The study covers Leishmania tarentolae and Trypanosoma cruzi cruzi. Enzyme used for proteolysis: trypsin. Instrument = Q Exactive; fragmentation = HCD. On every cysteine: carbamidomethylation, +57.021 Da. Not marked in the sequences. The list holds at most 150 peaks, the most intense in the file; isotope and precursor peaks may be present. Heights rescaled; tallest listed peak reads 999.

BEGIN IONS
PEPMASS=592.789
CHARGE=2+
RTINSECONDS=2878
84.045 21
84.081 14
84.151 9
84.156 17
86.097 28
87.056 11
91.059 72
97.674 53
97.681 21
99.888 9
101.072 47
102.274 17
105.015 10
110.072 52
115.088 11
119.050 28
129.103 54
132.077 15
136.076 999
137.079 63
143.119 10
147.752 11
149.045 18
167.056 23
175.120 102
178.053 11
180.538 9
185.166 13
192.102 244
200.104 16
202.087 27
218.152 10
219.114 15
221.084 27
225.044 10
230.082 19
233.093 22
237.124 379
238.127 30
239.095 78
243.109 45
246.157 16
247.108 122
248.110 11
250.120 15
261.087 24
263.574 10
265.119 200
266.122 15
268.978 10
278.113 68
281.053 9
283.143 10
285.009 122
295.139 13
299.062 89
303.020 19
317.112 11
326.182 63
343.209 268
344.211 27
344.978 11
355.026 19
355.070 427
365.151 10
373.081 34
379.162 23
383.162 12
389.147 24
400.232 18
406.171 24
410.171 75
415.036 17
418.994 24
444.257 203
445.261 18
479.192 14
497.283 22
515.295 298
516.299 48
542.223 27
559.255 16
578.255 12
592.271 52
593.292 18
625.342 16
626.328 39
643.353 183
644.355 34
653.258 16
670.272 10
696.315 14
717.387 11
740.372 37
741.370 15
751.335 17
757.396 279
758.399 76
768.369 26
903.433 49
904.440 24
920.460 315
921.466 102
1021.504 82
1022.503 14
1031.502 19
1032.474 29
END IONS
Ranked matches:
1. YTYNQATPAR (confidence 0.99)
Mods: none
Formula: C52H77N15O17
Calculated mass: 1183.5622 Da
Share of listed intensity explained: 68%
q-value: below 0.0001
Source protein: Uncharacterized protein (LtaPh_0301400, A0A640KCN9)
Position in protein: 58-67
Protein's organism: Leishmania tarentolae
Residues the ladder does not order: none
Ion assignments:
136.076	Y immonium
237.124	a2+
920.460	y8+
515.295	y5+
757.396	y7+
343.209	y3+
444.257	y4+
265.119	b2+
643.353	y6+
247.108	b2-H2O+
175.120	y1+
921.466	y8+ M+1
1021.504	y9+
758.399	y7+ M+1
410.171	b3-H2O+
278.113	internal YN
326.182	y3-NH3+
137.079	Y immonium M+1
903.433	y8-NH3+
516.299	y5+ M+1
101.072	Q immonium
243.109	internal NQ
626.328	y6-NH3+
740.372	y7-NH3+
644.355	y6+ M+1
238.127	a2+ M+1
542.223	b4+
344.211	y3+ M+1
904.440	y8-NH3+ M+1
406.171	internal YNQ
379.162	internal TYN
497.283	y5-H2O+
84.045	Q-NH3 immonium
445.261	y4+ M+1
653.258	b5-NH3+
625.342	y6-H2O+
200.104	internal QA
246.157	y2+
250.120	internal YN-CO
266.122	b2+ M+1
741.370	y7-NH3+ M+1
1022.503	y9+ M+1
248.110	b2-H2O+ M+1
87.056	N immonium